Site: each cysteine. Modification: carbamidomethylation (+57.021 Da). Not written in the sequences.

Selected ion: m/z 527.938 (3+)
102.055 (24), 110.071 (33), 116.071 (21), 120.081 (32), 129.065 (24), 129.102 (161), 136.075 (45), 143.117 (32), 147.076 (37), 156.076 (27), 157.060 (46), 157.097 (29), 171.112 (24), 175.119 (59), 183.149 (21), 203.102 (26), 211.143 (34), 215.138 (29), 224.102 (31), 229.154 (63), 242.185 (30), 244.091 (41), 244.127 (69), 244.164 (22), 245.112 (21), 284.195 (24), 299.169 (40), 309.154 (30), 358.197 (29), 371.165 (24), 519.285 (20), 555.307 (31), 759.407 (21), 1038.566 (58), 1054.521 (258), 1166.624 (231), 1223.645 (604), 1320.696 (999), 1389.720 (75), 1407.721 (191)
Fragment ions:
- 129.07: GA internal
- 136.08: immonium Y
- 143.12: AV-CO internal
- 147.08: a2
- 157.06: b2-H2O
- 171.11: AV internal
- 175.12: y1
- 244.09: b3-H2O
- 519.29: y5
- 555.31: y10++
- 759.41: y7-NH3
- 1038.57: y9
- 1166.62: y11
- 1223.65: y12
- 1320.70: y13
- 1389.72: y14-H2O
- 1407.72: y14
Suggested sequence: SSSPGGAYVTRSSAVR
Conf.: 99%
Close rivals: none close
PTMs: none; Bonds covered: 8 of 15; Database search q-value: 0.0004; From protein: Vimentin (Vim, P20152); Residues: 54-69; Protein's organism: Mus musculus

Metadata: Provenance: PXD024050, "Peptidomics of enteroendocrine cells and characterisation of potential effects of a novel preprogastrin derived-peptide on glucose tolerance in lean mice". The biological source of the sample is Mus musculus. Protease digestion: not performed. The instrument was Q Exactive.